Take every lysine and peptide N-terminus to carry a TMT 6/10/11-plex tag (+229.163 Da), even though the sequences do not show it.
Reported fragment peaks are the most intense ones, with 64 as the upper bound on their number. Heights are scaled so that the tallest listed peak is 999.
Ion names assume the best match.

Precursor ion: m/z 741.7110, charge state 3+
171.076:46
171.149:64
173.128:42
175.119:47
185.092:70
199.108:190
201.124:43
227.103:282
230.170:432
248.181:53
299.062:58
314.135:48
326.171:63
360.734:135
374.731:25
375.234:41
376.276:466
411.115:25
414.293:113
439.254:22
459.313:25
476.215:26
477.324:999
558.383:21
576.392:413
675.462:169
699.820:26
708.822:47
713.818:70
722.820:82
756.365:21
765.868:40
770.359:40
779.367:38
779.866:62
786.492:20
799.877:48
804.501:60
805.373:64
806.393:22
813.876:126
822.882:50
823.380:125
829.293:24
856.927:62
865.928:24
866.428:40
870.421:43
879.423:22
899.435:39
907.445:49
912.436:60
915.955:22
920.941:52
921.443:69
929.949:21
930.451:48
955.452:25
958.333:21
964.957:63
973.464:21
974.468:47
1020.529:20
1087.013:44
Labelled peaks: 175.119 y1 | 230.170 tag ion | 375.234 y3 | 414.293 b2 | 806.393 y7 | 907.445 y8 | 1020.529 y9
Best hit: IAPAS(+79.97)PEIDLTTNSEVTR (90%)
Modified residues: phosphorylation on S5; Calculated monoisotopic mass: 2222.1034 Da; Error: +3.5 ppm; Residues whose order the peaks leave open: I1-A2, P3-D9, T12-E15, V16-T17

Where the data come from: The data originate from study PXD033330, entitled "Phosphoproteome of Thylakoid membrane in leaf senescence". Sample: Arabidopsis thaliana. Recorded for this sample: material: leaf thylakoid membrane; extract: phosphopeptides (Fe3+-NTA IMAC enrichment); fraction: 03. Enzyme: trypsin. Note that the instrument was Q Exactive.